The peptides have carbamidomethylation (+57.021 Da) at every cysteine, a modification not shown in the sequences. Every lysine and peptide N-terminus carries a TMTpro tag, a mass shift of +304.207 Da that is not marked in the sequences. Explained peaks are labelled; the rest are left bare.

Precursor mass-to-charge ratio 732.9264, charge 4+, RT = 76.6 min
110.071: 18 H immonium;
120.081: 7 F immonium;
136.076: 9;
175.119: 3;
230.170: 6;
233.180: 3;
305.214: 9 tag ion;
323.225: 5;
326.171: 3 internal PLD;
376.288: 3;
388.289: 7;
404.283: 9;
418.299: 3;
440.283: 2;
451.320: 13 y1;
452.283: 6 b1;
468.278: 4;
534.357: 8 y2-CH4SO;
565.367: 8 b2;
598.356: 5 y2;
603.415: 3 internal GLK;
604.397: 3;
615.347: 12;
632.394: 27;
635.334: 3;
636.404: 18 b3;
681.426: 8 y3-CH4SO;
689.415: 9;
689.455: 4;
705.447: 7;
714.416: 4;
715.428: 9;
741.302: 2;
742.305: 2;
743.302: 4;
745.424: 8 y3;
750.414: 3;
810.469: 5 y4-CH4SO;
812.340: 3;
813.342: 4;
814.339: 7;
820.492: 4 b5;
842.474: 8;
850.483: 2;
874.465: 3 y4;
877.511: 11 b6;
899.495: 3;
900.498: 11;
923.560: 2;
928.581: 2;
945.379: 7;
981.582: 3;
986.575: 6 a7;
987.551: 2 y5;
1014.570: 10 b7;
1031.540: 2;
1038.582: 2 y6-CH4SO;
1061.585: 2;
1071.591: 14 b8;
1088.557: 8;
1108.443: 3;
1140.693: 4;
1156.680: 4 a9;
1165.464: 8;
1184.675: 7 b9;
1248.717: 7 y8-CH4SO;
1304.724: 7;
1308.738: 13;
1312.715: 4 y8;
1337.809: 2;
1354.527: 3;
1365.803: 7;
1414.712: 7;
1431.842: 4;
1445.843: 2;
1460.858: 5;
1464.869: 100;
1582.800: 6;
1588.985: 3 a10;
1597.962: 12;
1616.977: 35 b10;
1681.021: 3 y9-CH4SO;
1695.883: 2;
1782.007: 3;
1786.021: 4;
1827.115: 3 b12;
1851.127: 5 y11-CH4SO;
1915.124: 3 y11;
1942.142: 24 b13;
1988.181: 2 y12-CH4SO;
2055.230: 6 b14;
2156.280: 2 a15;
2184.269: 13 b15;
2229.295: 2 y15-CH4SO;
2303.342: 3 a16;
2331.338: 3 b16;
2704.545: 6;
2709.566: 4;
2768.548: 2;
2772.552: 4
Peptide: FIAPSGHGLKPLDIEFM[+15.9949]K - 0.99
Modifications: oxidation on M17 | Elemental formula: C118[13C]21H221N25[15N]6O34S | Cleavages seen: 15 of 17 | Measured neutral mass: 2927.676 Da | Cleavage: one end was not made by the enzyme | Residues the ladder does not order: P4-S5, P11-L12

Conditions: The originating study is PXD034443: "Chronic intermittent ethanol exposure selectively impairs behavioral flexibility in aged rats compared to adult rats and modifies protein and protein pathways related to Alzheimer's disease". Biological source: Rattus norvegicus. Recorded for this sample: material: hippocampus; time: young adult (8 weeks old at start); tmt mix: ethanol gavage and water gavage rats; fraction: 17. The sample was digested using trypsin. Instrument = Q Exactive HF.